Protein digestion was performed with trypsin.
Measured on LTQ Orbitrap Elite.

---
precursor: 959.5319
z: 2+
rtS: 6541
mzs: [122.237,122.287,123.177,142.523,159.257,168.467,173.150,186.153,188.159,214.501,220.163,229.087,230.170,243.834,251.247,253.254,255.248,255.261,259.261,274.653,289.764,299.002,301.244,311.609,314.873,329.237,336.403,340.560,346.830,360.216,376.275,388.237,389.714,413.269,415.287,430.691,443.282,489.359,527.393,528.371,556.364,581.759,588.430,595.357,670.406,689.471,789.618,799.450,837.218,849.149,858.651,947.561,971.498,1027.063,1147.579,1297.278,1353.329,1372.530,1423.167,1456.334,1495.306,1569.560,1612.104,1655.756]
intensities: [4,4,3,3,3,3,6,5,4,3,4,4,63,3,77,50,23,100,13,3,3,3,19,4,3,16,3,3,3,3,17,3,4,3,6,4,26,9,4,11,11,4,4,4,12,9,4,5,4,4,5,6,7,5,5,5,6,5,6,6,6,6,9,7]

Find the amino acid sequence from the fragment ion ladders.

Neutral precursor mass: 1917.049 Da, from m/z 959.5319 at charge 2+.

Reading from the C-terminal end, the y series starts at water plus a proton (19.018):
y1 376.275: +357.257 = K(+229.16)
y2 489.359: +113.084 = L/I
y3 588.430: +99.071 = V
y4 689.471: +101.041 = T
y6 947.561: +258.090 = a gap consistent with E + E
Remaining mass between the last y ion and MH+: 970.50 = a gap, left open

b ladder as read from the N-terminus, with a proton (1.007) as the base:
b1 329.237: +328.230 = V with the terminal +229.16
b2 443.282: +114.045 = N
b3 556.364: +113.082 = L/I
b4 670.406: +114.042 = N
b5 799.450: +129.044 = E
b7 971.498: +172.048 = a gap that may be D + G (this step gives no order)

From these steps alone: (tmt)-VNLNE[172.048][258.090]TVLK(tmt). Read L as L or I.

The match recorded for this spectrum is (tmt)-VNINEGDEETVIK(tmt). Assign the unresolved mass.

GD accounts for the 172.048 gap (calc. 172.048).
EE accounts for the 258.090 gap (calc. 258.085).
The whole peptide comes to 1917.046 Da, against 1917.049 measured.

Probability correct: 99%
Peak annotations:
  230.17 whole tag
  301.24 a1
  329.24 b1
  376.28 y1
  415.29 a2
  443.28 b2
  489.36 y2
  528.37 a3
  556.36 b3
  588.43 y3
  670.41 b4
  689.47 y4
  799.45 b5
  947.56 y6
  971.50 b7